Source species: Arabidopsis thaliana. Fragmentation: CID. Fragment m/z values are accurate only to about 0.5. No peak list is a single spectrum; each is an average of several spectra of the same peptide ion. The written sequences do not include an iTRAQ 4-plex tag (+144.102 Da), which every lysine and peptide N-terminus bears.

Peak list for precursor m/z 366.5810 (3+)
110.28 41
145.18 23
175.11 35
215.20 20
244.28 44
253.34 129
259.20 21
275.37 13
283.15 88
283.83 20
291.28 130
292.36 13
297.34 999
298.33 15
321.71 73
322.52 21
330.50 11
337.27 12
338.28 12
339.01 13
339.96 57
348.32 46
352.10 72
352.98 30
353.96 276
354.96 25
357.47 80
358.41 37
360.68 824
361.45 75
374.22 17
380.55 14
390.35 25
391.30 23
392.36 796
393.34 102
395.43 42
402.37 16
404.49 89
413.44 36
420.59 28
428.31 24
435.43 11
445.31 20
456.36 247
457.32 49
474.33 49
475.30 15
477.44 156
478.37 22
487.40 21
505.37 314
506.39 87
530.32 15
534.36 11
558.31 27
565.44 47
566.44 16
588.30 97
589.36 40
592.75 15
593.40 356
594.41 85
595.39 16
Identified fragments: 297.34 = b4++, 360.68 = precursor-H2O+++, 392.36 = y2, 593.40 = b4, 505.37 = y3, 353.96 = b5++, 456.36 = b3, 291.28 = y1, 253.34 = y3++, 393.34 = y2 iso1, 404.49 = b6++, 506.39 = y3 iso1, 594.41 = b4 iso1, 321.71 = y4++, 457.32 = b3 iso1, 487.40 = y3-H2O
Best match: LVVHITK, secure
Chemical formula: C46[13C]6H92N12[15N]2O11
Intensity explained: 74%